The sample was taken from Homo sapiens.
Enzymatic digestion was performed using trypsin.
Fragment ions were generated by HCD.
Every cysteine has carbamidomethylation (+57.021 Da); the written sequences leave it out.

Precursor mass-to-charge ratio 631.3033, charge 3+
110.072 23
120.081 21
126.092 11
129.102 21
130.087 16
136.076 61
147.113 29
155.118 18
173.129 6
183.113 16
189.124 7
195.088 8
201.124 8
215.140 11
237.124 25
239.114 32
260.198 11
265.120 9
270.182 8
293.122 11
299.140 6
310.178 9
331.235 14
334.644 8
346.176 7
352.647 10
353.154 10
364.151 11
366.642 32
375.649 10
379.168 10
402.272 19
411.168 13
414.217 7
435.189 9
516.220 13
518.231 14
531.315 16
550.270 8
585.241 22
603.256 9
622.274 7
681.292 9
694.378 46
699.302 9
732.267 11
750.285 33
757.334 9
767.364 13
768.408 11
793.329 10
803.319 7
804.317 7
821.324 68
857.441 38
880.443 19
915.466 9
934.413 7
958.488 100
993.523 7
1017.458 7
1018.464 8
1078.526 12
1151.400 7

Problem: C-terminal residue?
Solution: It is lysine (K).

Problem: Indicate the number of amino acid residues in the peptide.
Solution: It contains 16 residues.

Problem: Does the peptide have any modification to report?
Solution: Yes, it has oxidation on M6.

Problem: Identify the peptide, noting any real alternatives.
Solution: THNYSM[+15.9949]AITYYEAALK
Confidence: 0.99

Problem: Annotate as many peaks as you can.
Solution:
* 958.488 = y8
* 821.324 = b7
* 136.076 = Imm-Y
* 694.378 = y6
* 857.441 = y7
* 750.285 = b6
* 366.642 = b6-H2O^2+
* 239.114 = b2
* 147.113 = y1
* 237.124 = internal TY-CO
* 110.072 = Imm-H
* 585.241 = b5-H2O
* 129.102 = y1-H2O
* 402.272 = y4
* 531.315 = y5
* 130.087 = y1-NH3
* 331.235 = y3
* 518.231 = b9^2+
* 411.168 = b7^2+
* 516.220 = b4
* 293.122 = b5-H2O^2+
* 364.151 = internal YEA
* 215.140 = internal IT
* 260.198 = y2
* 793.329 = a7
* 375.649 = b6^2+
* 353.154 = b3
* 681.292 = b11^2+
* 603.256 = b5
* 435.189 = internal YEAA
* 265.120 = internal TY
* 1018.464 = b9-H2O iso1
* 804.317 = b7-H2O iso1
* 803.319 = b7-H2O
* 934.413 = b8
* 1017.458 = b9-H2O

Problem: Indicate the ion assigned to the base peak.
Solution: The ion at m/z 958.488 is y8, corresponding to the last 8 residues (TYYEAALK), charge 1+.

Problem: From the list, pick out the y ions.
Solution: y1, y2, y3, y4, y5, y6, y7 and y8.